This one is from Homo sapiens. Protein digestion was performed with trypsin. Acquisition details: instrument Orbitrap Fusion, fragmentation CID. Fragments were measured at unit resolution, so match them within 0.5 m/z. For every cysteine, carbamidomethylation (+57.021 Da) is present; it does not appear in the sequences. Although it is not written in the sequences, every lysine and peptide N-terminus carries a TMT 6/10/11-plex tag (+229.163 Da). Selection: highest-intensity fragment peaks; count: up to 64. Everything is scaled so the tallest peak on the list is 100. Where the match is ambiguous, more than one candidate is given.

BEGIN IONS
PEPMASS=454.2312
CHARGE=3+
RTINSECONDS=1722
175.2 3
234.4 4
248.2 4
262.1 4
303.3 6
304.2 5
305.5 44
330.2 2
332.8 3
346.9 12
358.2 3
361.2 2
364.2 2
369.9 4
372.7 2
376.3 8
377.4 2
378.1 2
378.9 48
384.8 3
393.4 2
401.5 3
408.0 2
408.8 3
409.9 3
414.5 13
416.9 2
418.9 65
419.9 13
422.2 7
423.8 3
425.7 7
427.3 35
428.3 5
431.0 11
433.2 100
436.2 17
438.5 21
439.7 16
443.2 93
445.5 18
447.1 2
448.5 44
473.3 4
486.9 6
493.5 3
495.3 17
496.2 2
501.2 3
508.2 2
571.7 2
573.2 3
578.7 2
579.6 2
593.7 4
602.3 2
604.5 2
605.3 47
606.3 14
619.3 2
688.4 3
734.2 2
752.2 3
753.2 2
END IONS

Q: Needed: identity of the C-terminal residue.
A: R = arginine.

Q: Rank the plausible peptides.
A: QHNM(+15.99)PFWR
Confidence: 99%
Also possible: none found

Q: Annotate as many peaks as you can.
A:
m/z 175.2: y1
m/z 303.3: y4 2+
m/z 305.5: b3 2+
m/z 358.2: b1
m/z 361.2: y2
m/z 378.9: b4 2+
m/z 427.3: b5 2+
m/z 448.5: precursor-H2O 3+
m/z 495.3: b2
m/z 496.2: b2 isotope
m/z 508.2: y3
m/z 605.3: y4
m/z 606.3: y4 isotope

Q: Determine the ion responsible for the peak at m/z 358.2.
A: At m/z 358.2: b1, corresponding to the first residue (Q), charge 1+.

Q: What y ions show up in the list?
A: y1, y2, y3 and y4.